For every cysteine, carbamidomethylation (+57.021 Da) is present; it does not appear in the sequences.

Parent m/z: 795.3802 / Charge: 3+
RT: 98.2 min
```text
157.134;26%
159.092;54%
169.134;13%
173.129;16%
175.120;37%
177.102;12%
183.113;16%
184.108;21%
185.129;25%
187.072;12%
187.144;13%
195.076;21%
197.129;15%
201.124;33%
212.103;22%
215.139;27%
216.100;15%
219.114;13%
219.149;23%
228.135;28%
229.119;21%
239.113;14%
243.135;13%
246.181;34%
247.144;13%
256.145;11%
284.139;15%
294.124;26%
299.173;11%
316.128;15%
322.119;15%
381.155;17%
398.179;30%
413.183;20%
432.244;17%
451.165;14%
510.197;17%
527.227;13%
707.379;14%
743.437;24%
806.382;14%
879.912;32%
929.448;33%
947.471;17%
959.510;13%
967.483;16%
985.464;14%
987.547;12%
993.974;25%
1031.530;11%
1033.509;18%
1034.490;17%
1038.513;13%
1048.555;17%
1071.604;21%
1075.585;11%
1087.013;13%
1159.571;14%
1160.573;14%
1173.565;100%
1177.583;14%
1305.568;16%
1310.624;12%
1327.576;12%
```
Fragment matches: {"159.092": "immonium W", "184.108": "a(2)", "195.076": "b(2)-NH3", "212.103": "b(2)", "246.181": "y(2)", "381.155": "b(3)-NH3", "398.179": "b(3)", "413.183": "int. PWE", "432.244": "y(4)", "510.197": "b(4)-NH3", "527.227": "b(4)", "806.382": "y(15)++", "879.912": "y(16)++", "929.448": "y(17)++", "947.471": "y(9)", "985.464": "y(18)-NH3++", "993.974": "y(18)++", "1087.013": "y(19)++", "1173.565": "y(11)", "1310.624": "y(12)"}
Best match: NPWEVFAETHPEGTEVEGEVK
Estimated probability: 99%
Formula: C106H154N26O37
Mass error: +9.2 ppm
Bonds covered: 10 of 20
Precursor neutral mass: 2383.119 Da

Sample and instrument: The protein sample was treated with trypsin for digestion. MS instrument: Q Exactive.